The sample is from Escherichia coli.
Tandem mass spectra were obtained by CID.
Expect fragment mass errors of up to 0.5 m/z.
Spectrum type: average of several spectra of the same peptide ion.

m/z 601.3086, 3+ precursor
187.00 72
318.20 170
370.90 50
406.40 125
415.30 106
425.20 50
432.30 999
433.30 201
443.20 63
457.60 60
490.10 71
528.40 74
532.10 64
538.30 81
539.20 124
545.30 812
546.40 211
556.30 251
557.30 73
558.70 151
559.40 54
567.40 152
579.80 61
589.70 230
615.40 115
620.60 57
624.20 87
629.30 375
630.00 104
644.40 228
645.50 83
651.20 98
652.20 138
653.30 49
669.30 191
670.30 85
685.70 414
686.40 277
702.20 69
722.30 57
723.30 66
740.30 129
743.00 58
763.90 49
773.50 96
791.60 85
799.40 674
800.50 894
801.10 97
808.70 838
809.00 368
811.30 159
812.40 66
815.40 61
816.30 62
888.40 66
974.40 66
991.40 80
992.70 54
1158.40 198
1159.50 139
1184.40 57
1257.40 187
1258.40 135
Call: SVANAIIAACDEVLNNGK, 0.99
Modified residues: none | Monoisotopic mass: 1800.9040 Da | Explained intensity: 73% | From protein: Aspartate ammonia-lyase (aspA, P0AC38) | Position in protein: 71-88 | Protein's organism: Escherichia coli
What each peak is: 318.20 y3, 406.40 b9(2+), 425.20 b5-18, 432.30 y4, 433.30 y4 iso1, 443.20 b5, 457.60 b10(2+), 532.10 y10(2+), 538.30 b6-18, 539.20 b6-17, 545.30 y5, 546.40 y5 iso1, 556.30 b6, 557.30 b6 iso1, 567.40 y11(2+), 579.80 b12(2+), 624.20 y12(2+), 629.30 b13(2+), 644.40 y6, 645.50 y6 iso1, 651.20 b7-18, 652.20 b7-17, 653.30 b7-17 iso1, 669.30 b7, 670.30 b7 iso1, 685.70 b14(2+), 722.30 b8-18, 723.30 b8-17, 740.30 b8, 743.00 b15(2+), 763.90 y15-18(2+), 773.50 y7, 799.40 y16-18(2+) or b16(2+), 808.70 y16(2+), 811.30 b9, 812.40 b9 iso1, 888.40 y8, 974.40 y9-17, 991.40 y9, 1158.40 b12, 1159.50 b12 iso1, 1257.40 b13, 1258.40 b13 iso1